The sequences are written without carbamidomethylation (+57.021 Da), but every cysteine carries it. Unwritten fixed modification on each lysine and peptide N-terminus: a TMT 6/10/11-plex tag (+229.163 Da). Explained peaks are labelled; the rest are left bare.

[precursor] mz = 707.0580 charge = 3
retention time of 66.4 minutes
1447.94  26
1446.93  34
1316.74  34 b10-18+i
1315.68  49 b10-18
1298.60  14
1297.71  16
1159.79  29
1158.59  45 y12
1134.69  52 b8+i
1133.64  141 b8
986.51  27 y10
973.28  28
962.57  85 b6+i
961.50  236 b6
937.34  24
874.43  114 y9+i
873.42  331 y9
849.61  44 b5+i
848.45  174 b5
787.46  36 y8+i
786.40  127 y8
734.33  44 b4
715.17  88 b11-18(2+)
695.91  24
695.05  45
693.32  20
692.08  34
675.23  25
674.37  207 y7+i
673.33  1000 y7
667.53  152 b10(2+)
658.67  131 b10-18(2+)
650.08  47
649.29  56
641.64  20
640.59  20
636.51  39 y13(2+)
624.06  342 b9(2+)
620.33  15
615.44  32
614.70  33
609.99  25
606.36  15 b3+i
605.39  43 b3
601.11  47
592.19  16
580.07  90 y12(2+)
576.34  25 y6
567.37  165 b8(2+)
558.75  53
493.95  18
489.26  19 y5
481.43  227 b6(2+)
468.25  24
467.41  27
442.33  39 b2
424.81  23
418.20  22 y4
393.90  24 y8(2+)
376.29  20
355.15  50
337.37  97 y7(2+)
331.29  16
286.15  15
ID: LVYENIN(+0.98)GLSIPSASGVR [90%]
PTMs: deamidation on N7
Formula: C91[13C]4H156N23[15N]O30
Intensity explained: 83%
Bonds covered: 12 of 17
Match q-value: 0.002
Protein's organism: Homo sapiens

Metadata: The sample comes from Homo sapiens. Proteins were cut into peptides with trypsin. Fragmentation: CID. Fragment m/z values are accurate only to about 0.5.